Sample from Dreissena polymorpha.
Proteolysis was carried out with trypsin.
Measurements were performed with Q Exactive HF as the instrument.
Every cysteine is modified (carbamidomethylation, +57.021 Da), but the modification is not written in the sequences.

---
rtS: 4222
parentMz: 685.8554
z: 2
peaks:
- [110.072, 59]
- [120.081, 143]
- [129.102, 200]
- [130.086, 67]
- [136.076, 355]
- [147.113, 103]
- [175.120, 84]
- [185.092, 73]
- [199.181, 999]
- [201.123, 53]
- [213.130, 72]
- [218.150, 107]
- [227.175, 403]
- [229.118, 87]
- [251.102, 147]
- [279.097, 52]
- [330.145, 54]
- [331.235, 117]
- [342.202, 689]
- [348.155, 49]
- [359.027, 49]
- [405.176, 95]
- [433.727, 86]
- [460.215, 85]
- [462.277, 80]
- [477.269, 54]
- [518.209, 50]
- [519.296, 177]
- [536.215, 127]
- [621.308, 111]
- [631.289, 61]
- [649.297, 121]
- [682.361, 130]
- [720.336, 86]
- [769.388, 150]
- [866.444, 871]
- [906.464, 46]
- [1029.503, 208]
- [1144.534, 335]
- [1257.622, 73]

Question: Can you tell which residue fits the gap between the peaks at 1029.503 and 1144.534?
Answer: Gap: 115.031 | Match: aspartate (D) | Residue mass: 115.027

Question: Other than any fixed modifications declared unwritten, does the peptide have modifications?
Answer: No reportable modification.

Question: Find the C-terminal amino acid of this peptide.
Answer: Lysine, written K.

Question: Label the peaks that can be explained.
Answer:
| m/z | ion |
|---|---|
| 147.113 | y1+ +K |
| 218.150 | y2+ +A |
| 331.235 | y3+ +L |
| 462.277 | y4+ +M |
| 519.296 | y5+ +G |
| 682.361 | y6+ +Y |
| 769.388 | y7+ +S |
| 866.444 | y8+ +P |
| 433.727 | y8++ |
| 1029.503 | y9+ +Y |
| 1144.534 | y10+ +D |
| 1257.622 | y11+ +L |
| 227.175 | b2+ +IL |
| 342.202 | b3+ +D |
| 129.102 | y1-H2O+ |
| 130.086 | y1-NH3+ |
| 201.123 | y2-NH3+ |
| 199.181 | a2+ |
| 185.092 | internal-PS |
| 229.118 | internal-LD |
| 251.102 | internal-SY |
| 279.097 | internal-DY |
| 330.145 | internal-YPS-H2O |
| 348.155 | internal-YPS |
| 405.176 | internal-PSYG |
| 536.215 | internal-PSYGM |
| 649.297 | internal-PSYGML |
| 136.076 | imm. Y |

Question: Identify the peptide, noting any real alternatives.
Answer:
1. ILDYPSYGMLAK	0.99

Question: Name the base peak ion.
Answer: The peak at m/z 199.181 is assigned to a2+, which represents the first 2 residues (IL), charge 1+, minus CO.